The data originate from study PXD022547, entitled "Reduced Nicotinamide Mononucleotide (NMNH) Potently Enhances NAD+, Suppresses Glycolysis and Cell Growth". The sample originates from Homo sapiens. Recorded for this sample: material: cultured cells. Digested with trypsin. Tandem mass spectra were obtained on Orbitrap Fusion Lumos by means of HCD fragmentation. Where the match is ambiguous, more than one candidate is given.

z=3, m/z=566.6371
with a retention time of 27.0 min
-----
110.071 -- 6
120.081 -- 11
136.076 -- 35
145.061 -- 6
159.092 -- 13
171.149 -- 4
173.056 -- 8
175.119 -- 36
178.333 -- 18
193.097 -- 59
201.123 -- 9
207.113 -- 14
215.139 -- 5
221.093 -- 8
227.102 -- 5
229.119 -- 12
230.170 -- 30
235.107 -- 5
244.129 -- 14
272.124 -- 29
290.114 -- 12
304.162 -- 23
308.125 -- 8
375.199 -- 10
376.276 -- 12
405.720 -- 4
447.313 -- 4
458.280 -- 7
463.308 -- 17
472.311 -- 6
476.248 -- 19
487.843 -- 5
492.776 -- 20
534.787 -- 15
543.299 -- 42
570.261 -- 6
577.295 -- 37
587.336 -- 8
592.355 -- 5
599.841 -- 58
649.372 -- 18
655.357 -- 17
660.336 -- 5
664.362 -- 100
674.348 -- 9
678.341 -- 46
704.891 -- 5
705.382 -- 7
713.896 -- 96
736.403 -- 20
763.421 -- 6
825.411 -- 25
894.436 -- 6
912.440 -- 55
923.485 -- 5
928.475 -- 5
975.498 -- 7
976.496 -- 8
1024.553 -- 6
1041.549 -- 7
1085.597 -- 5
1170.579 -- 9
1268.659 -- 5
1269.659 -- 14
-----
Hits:
- DGVVEITGK[+229.1629]HEER (99%)
Bonds covered: 9 of 12; Source protein: Heat shock protein beta-1 (HSPB1, P04792); Position in protein: 115-127; Taxon: Homo sapiens; Order not shown by the fragments: D1-G2, G8-K9, H10-E11
Peak identities:
-----
110.071 -- 6 Imm-H
120.081 -- 11 unknown
136.076 -- 35 unknown
145.061 -- 6 a2
159.092 -- 13 unknown
171.149 -- 4 unknown
173.056 -- 8 b2
175.119 -- 36 y1
178.333 -- 18 unknown
193.097 -- 59 unknown
201.123 -- 9 int(VE-CO)
207.113 -- 14 unknown
215.139 -- 5 int(IT)
221.093 -- 8 unknown
227.102 -- 5 unknown
229.119 -- 12 int(VE)
230.170 -- 30 cleaved tag
235.107 -- 5 unknown
244.129 -- 14 a3
272.124 -- 29 b3
290.114 -- 12 unknown
304.162 -- 23 y2
308.125 -- 8 unknown
375.199 -- 10 unknown
376.276 -- 12 unknown
405.720 -- 4 unknown
447.313 -- 4 unknown
458.280 -- 7 unknown
463.308 -- 17 unknown
472.311 -- 6 unknown
476.248 -- 19 unknown
487.843 -- 5 unknown
492.776 -- 20 y6++
534.787 -- 15 y7-NH3++
543.299 -- 42 y7++
570.261 -- 6 y4
577.295 -- 37 unknown
587.336 -- 8 unknown
592.355 -- 5 unknown
599.841 -- 58 y8++
649.372 -- 18 unknown
655.357 -- 17 y9-H2O++
660.336 -- 5 unknown
664.362 -- 100 y9++
674.348 -- 9 unknown
678.341 -- 46 unknown
704.891 -- 5 y10-H2O++
705.382 -- 7 y10-NH3++
713.896 -- 96 y10++
736.403 -- 20 unknown
763.421 -- 6 unknown
825.411 -- 25 unknown
894.436 -- 6 unknown
912.440 -- 55 unknown
923.485 -- 5 unknown
928.475 -- 5 unknown
975.498 -- 7 unknown
976.496 -- 8 unknown
1024.553 -- 6 unknown
1041.549 -- 7 unknown
1085.597 -- 5 y7
1170.579 -- 9 unknown
1268.659 -- 5 unknown
1269.659 -- 14 unknown
-----